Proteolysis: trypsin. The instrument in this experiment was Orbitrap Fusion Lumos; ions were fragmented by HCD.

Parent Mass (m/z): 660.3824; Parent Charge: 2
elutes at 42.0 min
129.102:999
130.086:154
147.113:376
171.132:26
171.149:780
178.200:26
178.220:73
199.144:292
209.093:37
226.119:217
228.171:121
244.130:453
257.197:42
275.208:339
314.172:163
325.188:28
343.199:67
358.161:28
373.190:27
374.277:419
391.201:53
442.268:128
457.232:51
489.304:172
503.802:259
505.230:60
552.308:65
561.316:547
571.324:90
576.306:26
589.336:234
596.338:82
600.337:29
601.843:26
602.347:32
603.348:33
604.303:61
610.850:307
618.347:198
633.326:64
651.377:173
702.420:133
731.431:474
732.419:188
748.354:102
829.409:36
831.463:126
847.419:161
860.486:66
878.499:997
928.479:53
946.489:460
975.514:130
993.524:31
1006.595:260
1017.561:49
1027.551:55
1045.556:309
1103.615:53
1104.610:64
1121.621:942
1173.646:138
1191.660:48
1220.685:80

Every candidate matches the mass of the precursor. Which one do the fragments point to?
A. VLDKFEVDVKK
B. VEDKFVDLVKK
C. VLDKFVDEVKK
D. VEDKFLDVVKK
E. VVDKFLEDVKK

E fits best. Matched b and y ions: 11 for A, 8 for B, 11 for C, 9 for D and 22 for E.

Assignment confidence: 99%
Matched peaks:
147.113  y1
275.208  y2
374.277  y3
489.304  y4
618.347  y5
731.431  y6
878.499  y7
1006.595  y8
503.802  y8^2
1121.621  y9
561.316  y9^2
1220.685  y10
610.850  y10^2
199.144  b2
314.172  b3
442.268  b4
589.336  b5
702.420  b6
831.463  b7
946.489  b8
1045.556  b9
1173.646  b10
129.102  y1-H2O
130.086  y1-NH3
257.197  y2-H2O
600.337  y5-H2O
860.486  y7-H2O
1103.615  y9-H2O
552.308  y9-H2O^2
601.843  y10-H2O^2
571.324  b5-H2O
343.199  b6-NH3^2
928.479  b8-H2O
1027.551  b9-H2O
171.149  a2
1017.561  a9
651.377  p-H2O^2
228.171  int VK
244.130  int DK
358.161  int LED
391.201  int DKF
457.232  int LEDV
505.230  int FLED
602.347  y10-H2O^2+i
1104.610  y9-H2O+i